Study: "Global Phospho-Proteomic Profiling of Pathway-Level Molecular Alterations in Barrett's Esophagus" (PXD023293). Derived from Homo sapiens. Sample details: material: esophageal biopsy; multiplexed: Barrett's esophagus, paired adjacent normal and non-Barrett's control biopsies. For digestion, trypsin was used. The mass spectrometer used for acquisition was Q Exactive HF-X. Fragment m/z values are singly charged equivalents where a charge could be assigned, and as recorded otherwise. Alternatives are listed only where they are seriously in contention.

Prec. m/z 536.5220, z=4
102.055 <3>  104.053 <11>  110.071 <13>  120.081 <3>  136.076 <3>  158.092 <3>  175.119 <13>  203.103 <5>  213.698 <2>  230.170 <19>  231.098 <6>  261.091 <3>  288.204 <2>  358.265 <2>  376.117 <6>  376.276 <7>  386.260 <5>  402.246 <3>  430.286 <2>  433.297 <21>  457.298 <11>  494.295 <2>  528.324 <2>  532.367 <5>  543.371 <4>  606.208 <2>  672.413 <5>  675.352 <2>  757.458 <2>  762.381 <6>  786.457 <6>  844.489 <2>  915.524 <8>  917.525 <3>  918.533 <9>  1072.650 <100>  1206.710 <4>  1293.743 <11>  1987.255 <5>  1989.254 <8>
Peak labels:
376.276,y1 +K(tmt)
433.297,y2 +G
532.367,y3 +V
1206.710,y7
1293.743,y8 +S
231.098,b2 +TE
606.208,b5 +MED
358.265,y1-H2O
203.103,a2
376.117,int(MED)
675.352,int(SK(tmt)DD)
102.055,immonium E
104.053,immonium M
230.170,intact tag
Possible identities:
#1 TEMEDLMSSK(tmt)DDVGK(tmt) | 99%
Modified residues: a TMT 6/10/11-plex tag on K10 and a TMT 6/10/11-plex tag on K15 | Molecular formula: C83[13C]8H153N19[15N]2O33S2 | Calculated mass: 2142.0590 Da | Intensity explained: 32% | Protein match: Myosin-9 (MYH9, P35579) | Order taken from the database: T1-E2, M3-D5, L6-M7, S9-D12